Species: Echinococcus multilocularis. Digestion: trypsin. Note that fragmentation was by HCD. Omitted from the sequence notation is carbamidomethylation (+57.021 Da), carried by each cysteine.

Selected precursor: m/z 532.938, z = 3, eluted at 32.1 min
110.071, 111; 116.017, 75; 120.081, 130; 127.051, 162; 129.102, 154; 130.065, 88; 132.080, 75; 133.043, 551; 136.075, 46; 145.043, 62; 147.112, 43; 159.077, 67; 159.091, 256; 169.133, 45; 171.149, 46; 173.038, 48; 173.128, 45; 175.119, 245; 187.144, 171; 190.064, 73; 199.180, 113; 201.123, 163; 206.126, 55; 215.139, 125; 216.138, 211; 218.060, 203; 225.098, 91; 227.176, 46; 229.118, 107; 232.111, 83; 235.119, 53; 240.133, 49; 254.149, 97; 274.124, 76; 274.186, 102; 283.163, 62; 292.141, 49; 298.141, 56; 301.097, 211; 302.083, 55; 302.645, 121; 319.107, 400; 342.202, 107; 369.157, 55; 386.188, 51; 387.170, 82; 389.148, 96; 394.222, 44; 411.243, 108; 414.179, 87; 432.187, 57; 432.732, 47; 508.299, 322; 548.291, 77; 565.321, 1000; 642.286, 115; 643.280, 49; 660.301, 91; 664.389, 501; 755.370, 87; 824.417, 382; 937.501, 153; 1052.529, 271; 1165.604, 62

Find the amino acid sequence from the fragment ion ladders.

The precursor, m/z 532.938 with charge state 3+, has neutral mass 1595.792 Da.

Stepping through the y ions from the C-terminus, beginning from water plus a proton (19.018):
y1 175.119: +156.101 = R
y2 274.186: +99.067 = V
y3 411.243: +137.057 = H
y4 508.299: +97.056 = P
y5 565.321: +57.022 = G
y6 664.389: +99.068 = V
y7 824.417: +160.028 = C(+57.02)
y8 937.501: +113.084 = L/I
y9 1052.529: +115.028 = D
y10 1165.604: +113.075 = L/I
Whole peptide (MH+) minus the last y ion: 431.20 = residues not identified by this step

b series, read from the N-terminus, starting from a proton (1.007):
b2 218.060: +217.053 = a gap consistent with C(+57.02) + G
b3 319.107: +101.047 = T
b4 432.187: +113.080 = L/I
b6 660.301: +228.114 = a gap consistent with D + L/I, or E + V

Combined: [gap 217.053]TLLDLCVGPHVR. These steps give only the mass of each gap. I and L are not distinguished.

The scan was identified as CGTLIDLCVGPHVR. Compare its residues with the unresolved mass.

The gap of 217.053 is C[Carbamidomethyl]G, calculated 217.052.
Total: 1595.791 Da calculated, 1595.792 Da from the precursor.

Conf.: 99%
Interpreted peaks:
110.071  H immonium
133.043  a1
159.077  internal GT
175.119  y1
187.144  internal TL-CO
190.064  a2
199.180  internal LI-CO
201.123  internal ID-CO
206.126  y3^2+
215.139  internal TL
218.060  b2
227.176  internal LI
229.118  internal ID
235.119  internal PH
254.149  internal VGP
274.124  internal LC
274.186  y2
283.163  y5^2+
292.141  internal GPH
301.097  b3-H2O
319.107  b3
342.202  internal LID
389.148  internal DLC
394.222  y3-NH3
411.243  y3
414.179  b4-H2O
432.187  b4
508.299  y4
548.291  y5-NH3
565.321  y5
642.286  b6-H2O
660.301  b6
664.389  y6
755.370  b7-H2O
824.417  y7
937.501  y8
1052.529  y9
1165.604  y10